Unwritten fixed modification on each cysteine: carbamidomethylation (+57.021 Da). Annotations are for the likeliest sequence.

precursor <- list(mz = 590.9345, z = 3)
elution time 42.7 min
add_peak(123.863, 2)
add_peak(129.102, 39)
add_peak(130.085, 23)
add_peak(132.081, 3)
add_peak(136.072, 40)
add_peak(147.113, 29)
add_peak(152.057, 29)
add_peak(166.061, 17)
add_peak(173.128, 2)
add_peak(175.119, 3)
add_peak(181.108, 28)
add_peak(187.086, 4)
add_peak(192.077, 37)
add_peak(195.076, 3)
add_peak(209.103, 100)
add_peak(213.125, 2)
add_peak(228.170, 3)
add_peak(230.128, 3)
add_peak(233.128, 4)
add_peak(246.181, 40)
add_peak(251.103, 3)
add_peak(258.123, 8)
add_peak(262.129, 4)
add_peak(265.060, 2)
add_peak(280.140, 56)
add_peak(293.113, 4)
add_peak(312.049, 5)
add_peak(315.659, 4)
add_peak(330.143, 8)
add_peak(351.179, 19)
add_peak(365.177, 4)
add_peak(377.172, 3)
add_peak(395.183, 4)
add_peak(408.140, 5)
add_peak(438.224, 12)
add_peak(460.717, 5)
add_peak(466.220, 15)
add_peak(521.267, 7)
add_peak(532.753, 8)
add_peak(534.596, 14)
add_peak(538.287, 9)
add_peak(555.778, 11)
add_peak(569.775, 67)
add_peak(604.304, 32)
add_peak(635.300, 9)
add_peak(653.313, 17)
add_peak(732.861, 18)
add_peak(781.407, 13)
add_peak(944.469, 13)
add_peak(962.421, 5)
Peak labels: 147.113 y1 +K, 246.181 y2 +V, 538.287 y4 +YE, 653.313 y5 +D, 781.407 y6 +K, 944.469 y7 +Y, 521.267 y8^2+ +P, 209.103 b2 +AH, 280.140 b3 +A, 466.220 b4 +W, 129.102 y1-H2O, 130.085 y1-NH3, 228.170 y2-H2O, 635.300 y5-H2O, 555.778 y9-H3PO4^2+, 604.304 y10-H3PO4^2+, 732.861 y12-H3PO4^2+, 262.129 b3-H2O, 365.177 b7-H3PO4^2+, 181.108 a2, 438.224 a4, 230.128 internal-AW-CO, 258.123 internal-AW, 265.060 internal-PS[Phospho], 293.113 internal-YE, 395.183 internal-HAW, 408.140 internal-DYE
Possible sequences:
1. AHAWPS[Phospho]PYKDYEVK, confident
Modified residues: phosphorylation on S6 | Theoretical neutral mass: 1769.7814 Da | Mass error: +0.1 ppm | Share of listed intensity explained: 64% | Backbone bonds with an ion: 10 of 13 | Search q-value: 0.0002 | Protein's organism: Homo sapiens | Stretches of unproven order: A1-H2, P5-S6, Y11-E12

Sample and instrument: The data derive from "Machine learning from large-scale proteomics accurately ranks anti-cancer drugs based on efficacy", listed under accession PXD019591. Biological source: Homo sapiens. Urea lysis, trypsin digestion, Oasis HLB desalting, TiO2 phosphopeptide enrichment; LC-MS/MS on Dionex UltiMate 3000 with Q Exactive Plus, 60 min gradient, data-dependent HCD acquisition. Recorded for this sample: material: cancer cell line. Protein cleavage by trypsin. Data acquired on Q Exactive Plus.